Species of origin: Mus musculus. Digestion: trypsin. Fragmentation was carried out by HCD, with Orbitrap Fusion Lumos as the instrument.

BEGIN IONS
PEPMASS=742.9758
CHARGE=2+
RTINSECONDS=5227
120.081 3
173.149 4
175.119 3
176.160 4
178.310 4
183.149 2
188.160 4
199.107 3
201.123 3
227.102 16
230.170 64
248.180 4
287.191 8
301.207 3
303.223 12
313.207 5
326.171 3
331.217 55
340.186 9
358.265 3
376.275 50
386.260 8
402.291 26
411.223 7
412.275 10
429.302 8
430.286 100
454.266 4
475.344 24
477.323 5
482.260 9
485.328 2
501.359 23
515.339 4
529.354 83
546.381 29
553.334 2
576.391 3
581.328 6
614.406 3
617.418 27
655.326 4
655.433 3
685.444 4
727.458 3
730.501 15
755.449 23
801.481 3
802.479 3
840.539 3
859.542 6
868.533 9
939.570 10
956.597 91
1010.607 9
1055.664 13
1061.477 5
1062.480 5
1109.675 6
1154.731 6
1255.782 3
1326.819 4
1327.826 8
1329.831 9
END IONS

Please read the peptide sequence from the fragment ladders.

Neutral mass 1483.937 Da (precursor m/z 742.9758, 2+).

y series | from C-terminus | start H2O + H+ (19.018):
y1 376.275: +357.257 = K(+229.16)
y2 475.344: +99.069 = V
y3 546.381: +71.037 = A
y4 617.418: +71.037 = A
y5 730.501: +113.083 = L/I
y6 859.542: +129.041 = E
y7 956.597: +97.055 = P
y8 1055.664: +99.067 = V
y9 1154.731: +99.067 = V
From the last y ion to the intact peptide (MH+): 330.21 = T with the terminal +229.16

b ions, from the N-terminus, starting at a proton (1.007):
b1 331.217: +330.210 = T with the terminal +229.16
b2 430.286: +99.069 = V
b3 529.354: +99.068 = V
b5 755.449: +226.095 = a mass that would fit E + P
b6 868.533: +113.084 = L/I
b7 939.570: +71.037 = A
b8 1010.607: +71.037 = A
b9 1109.675: +99.068 = V
Subtracting water and the last b ion from MH+: 357.26 = K(+229.16)

[+229.1629]-TVVPEIAAVK[+229.1629], calculated mass 1483.938 Da, is the peptide that was matched. Telling L from I takes more than these masses.

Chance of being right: 99%
What each peak is: 199.107 [int. PE-CO], 227.102 [int. PE], 230.170 [intact tag], 303.223 [a1], 326.171 [int. VPE], 331.217 [b1], 340.186 [int. PEI], 358.265 [y1-H2O], 376.275 [y1], 402.291 [a2], 411.223 [int. PEIA], 412.275 [b2-H2O], 430.286 [b2], 475.344 [y2], 482.260 [int. PEIAA], 501.359 [a3], 529.354 [b3], 546.381 [y3], 581.328 [int. PEIAAV], 617.418 [y4], 727.458 [a5], 730.501 [y5], 755.449 [b5], 840.539 [a6], 859.542 [y6], 868.533 [b6], 939.570 [b7], 956.597 [y7], 1010.607 [b8], 1055.664 [y8], 1109.675 [b9], 1154.731 [y9]